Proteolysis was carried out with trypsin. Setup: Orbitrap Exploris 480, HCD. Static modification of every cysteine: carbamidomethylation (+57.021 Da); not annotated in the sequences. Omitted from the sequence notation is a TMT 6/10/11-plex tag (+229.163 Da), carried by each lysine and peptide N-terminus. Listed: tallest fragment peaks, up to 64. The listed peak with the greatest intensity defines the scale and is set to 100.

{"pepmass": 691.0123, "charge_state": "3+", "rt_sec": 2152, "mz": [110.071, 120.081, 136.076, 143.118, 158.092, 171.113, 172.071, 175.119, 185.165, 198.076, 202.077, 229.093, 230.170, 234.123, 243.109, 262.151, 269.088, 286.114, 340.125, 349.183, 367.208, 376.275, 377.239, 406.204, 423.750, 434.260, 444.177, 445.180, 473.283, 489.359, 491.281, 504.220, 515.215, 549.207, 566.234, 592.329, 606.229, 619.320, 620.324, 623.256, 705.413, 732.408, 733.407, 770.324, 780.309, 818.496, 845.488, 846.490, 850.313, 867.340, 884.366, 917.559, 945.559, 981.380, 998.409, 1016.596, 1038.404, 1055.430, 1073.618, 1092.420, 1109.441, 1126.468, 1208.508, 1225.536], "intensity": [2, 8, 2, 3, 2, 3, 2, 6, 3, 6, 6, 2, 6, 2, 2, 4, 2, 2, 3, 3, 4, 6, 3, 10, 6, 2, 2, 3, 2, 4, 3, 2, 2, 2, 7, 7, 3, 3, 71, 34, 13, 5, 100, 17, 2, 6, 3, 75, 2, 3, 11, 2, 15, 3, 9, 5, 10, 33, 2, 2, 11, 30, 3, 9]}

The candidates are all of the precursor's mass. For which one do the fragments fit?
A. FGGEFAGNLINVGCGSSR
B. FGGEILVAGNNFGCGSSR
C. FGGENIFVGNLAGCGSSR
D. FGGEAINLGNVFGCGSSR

B

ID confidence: firm
Labelled peaks:
- 733.407: b5
- 846.490: b6
- 620.324: b4
- 623.256: y6
- 1055.430: y10
- 1126.468: y11
- 770.324: y7
- 945.559: b7
- 705.413: a5
- 1109.441: y11-17
- 884.366: y8
- 1038.404: y10-17
- 406.204: y4
- 998.409: y9
- 1225.536: y12
- 120.081: imm. F
- 566.234: y5
- 592.329: a4
- 818.496: a6
- 175.119: y1
- 230.170: cleaved tag
- 1016.596: b8
- 262.151: y2
- 491.281: b3
- 867.340: y8-17
- 171.113: VA internal
- 377.239: b1
- 143.118: VA-28 internal
- 1208.508: y12-17
- 606.229: y6-17
- 981.380: y9-17
- 349.183: y3
- 1073.618: b9
- 172.071: GN internal
- 243.109: AGN internal
- 286.114: GNN internal
- 229.093: NN internal
- 917.559: a7
- 549.207: y5-17
- 158.092: y1-17
- 434.260: b2